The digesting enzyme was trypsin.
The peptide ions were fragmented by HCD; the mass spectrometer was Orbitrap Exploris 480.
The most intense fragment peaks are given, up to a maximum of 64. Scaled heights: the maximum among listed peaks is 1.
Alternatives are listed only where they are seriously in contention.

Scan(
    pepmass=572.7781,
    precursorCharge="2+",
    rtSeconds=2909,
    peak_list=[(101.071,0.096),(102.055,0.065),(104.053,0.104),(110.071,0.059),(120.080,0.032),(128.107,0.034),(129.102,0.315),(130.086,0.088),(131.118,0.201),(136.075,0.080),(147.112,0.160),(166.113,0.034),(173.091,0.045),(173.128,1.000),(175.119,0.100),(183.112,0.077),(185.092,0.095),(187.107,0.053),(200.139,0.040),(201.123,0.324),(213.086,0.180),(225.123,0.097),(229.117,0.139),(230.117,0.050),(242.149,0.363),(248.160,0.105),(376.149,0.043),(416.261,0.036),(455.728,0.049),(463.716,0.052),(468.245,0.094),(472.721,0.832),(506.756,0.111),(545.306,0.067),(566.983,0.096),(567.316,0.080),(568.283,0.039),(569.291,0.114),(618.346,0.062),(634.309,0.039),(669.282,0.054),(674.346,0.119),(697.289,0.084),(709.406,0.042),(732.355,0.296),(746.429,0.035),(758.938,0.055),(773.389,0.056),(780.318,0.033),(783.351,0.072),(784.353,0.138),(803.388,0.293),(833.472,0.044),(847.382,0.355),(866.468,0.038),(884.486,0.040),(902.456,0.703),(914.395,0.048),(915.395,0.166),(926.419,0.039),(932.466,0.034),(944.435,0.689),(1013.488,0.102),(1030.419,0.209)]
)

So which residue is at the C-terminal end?
K, that is, lysine.

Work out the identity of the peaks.
147.112 y1 +K, 248.160 y2 +T, 468.245 y4 +GY, 569.291 y5 +T, 732.355 y6 +Y, 847.382 y7 +D, 944.435 y8 +P, 472.721 y8 2+, 201.123 b2 +TV, 129.102 y1-H2O, 130.086 y1-NH3, 926.419 y8-H2O, 463.716 y8-H2O 2+, 183.112 b2-H2O, 173.128 a2, 185.092 internal PD-CO, 213.086 internal PD, 376.149 internal PDY, 136.075 Y immonium

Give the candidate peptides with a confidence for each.
TVPDYTGYTK
Probability correct: 0.99